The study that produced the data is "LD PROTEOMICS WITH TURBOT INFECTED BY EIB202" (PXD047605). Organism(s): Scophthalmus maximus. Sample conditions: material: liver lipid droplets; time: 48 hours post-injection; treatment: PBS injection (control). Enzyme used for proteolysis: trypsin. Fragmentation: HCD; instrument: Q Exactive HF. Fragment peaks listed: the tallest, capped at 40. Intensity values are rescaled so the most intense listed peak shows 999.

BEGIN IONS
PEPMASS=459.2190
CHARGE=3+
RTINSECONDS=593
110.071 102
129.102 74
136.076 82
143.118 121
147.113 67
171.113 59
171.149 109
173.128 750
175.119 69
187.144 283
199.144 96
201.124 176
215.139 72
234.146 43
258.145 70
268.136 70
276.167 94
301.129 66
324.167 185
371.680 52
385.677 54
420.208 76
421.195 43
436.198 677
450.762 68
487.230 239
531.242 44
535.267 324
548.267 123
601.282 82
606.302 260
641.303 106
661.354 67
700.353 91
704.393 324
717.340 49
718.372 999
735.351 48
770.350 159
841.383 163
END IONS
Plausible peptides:
1. SVHYPGEAVC[Carbamidomethyl]TR: 99%
Calculated mass: 1374.6350 Da | Taxon: Scophthalmus maximus
Annotation: [(110.071, "immonium H"), (136.076, "immonium Y"), (143.118, "int(AV-CO)"), (171.113, "int(AV)"), (175.119, "y1"), (268.136, "y4++"), (276.167, "y2"), (301.129, "int(HY)"), (324.167, "b3"), (385.677, "b7++"), (421.195, "b8++"), (436.198, "y3"), (487.230, "b4"), (535.267, "y4"), (606.302, "y5"), (641.303, "b6"), (717.340, "y6-H2O"), (735.351, "y6"), (770.350, "b7"), (841.383, "b8")]